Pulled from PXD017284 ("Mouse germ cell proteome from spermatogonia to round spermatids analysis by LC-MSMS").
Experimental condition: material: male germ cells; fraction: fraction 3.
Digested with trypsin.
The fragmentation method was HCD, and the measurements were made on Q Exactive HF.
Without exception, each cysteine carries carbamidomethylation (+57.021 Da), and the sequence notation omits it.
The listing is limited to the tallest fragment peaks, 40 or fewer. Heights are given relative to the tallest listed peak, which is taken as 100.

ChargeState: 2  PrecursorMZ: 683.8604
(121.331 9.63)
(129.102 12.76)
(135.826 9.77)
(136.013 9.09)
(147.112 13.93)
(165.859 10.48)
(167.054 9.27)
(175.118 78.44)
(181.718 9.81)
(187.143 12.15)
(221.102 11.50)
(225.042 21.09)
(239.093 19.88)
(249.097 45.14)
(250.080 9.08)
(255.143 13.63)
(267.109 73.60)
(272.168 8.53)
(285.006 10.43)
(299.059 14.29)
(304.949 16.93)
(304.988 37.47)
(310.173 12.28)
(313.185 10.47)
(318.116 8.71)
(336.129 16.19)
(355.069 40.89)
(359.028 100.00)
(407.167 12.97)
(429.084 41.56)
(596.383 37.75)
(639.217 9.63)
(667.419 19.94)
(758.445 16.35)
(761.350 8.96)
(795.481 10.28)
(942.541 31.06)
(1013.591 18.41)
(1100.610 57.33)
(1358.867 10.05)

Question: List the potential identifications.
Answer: EHSAFQAPPVKR [99%]

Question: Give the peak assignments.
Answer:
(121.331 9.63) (?)
(129.102 12.76) (?)
(135.826 9.77) (?)
(136.013 9.09) (?)
(147.112 13.93) (?)
(165.859 10.48) (?)
(167.054 9.27) (?)
(175.118 78.44) (y1)
(181.718 9.81) (?)
(187.143 12.15) (?)
(221.102 11.50) (?)
(225.042 21.09) (?)
(239.093 19.88) (?)
(249.097 45.14) (b2-H2O)
(250.080 9.08) (?)
(255.143 13.63) (?)
(267.109 73.60) (b2)
(272.168 8.53) (?)
(285.006 10.43) (?)
(299.059 14.29) (?)
(304.949 16.93) (?)
(304.988 37.47) (?)
(310.173 12.28) (?)
(313.185 10.47) (?)
(318.116 8.71) (?)
(336.129 16.19) (b3-H2O)
(355.069 40.89) (?)
(359.028 100.00) (?)
(407.167 12.97) (b4-H2O)
(429.084 41.56) (?)
(596.383 37.75) (y5)
(639.217 9.63) (?)
(667.419 19.94) (y6)
(758.445 16.35) (?)
(761.350 8.96) (?)
(795.481 10.28) (y7)
(942.541 31.06) (y8)
(1013.591 18.41) (y9)
(1100.610 57.33) (y10)
(1358.867 10.05) (?)

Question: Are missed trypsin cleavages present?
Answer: 1 missed: after K11.

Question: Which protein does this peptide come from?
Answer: Translocating chain-associated membrane protein 1 (Tram1, Q91V04), residues 325 to 336.